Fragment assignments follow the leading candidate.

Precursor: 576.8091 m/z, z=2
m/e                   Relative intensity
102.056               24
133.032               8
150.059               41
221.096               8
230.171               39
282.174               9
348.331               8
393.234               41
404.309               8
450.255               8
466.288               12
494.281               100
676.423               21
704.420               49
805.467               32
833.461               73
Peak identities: y1 at 150.059; y2 at 221.096; b1 at 393.234; b2 at 494.281; b4 at 704.420; b5 at 833.461; a2 at 466.288; a4 at 676.423; a5 at 805.467; imm E at 102.056; cleaved tag at 230.171
Putative peptide: [TMT6plex]-YTPLEVAM
Probability correct: 99%
Modifications: a TMT 6/10/11-plex tag on the N-terminus | Molecular formula: C50[13C]4H86N9[15N]O15S | Matched intensity: 91% | Backbone bonds with an ion: 6 of 7 | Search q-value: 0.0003 | Cleavage: one end was not made by the enzyme

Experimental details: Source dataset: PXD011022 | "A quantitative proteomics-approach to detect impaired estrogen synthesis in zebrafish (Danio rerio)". Taxon: Danio rerio. Experimental condition: material: liver; time: 21 days exposure. Proteolytic enzyme: trypsin. The data come from Q Exactive.